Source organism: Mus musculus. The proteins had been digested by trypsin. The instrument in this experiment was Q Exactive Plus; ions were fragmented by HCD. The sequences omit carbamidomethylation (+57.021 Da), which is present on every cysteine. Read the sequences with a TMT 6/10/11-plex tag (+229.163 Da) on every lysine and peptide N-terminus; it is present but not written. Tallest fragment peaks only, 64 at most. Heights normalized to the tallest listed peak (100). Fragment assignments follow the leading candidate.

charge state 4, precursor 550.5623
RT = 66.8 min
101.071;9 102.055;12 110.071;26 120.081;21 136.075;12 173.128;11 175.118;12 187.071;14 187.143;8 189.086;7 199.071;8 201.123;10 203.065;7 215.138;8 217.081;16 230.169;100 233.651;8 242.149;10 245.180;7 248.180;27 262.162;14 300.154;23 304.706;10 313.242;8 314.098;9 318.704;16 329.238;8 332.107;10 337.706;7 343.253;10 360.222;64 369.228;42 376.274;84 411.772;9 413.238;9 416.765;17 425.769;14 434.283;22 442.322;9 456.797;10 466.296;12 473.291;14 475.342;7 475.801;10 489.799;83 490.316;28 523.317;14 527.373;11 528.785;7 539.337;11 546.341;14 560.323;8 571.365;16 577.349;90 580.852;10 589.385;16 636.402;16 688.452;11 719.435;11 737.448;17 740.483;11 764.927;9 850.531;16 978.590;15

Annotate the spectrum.
y1 +K at 376.27, y2 +N at 490.32, y3 +S at 577.35, b1 +V at 329.24, b2 +H at 466.30, b2++ at 233.65, b3 +G at 523.32, b3++ at 262.16, b4 +L at 636.40, b4++ at 318.70, b5 +T at 737.45, b5++ at 369.23, b6 +L at 850.53, b6++ at 425.77, b7 +Q at 978.59, b7++ at 489.80, b8++ +I at 546.34, y2-NH3 at 473.29, y3-NH3 at 560.32, b5-H2O at 719.44, b5-H2O++ at 360.22, b6-H2O++ at 416.77, b9-H2O++ at 580.85, int(IS-CO) at 173.13, int(LT-CO) at 187.14, int(SE-CO) at 189.09, int(SE-H2O) at 199.07, int(IS) at 201.12, int(DS) at 203.07, int(LT) at 215.14, int(SE) at 217.08, int(LQ) at 242.15, int(SED-H2O) at 314.10, int(SED) at 332.11, imm Q at 101.07, imm E at 102.06, imm H at 110.07, intact tag at 230.17

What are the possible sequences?
1. VHGLTLQISEDSLSNK	very strong, 99%

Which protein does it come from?
Monofunctional C1-tetrahydrofolate synthase, mitochondrial (Mthfd1l, Q3V3R1), residues 152 to 167.

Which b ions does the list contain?
b1, b2, b3, b4, b5, b6, b7 and b8.

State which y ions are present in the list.
y1, y2 and y3.

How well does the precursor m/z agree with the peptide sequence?
The theoretical m/z is 550.5651, which gives an error of -5.1 ppm.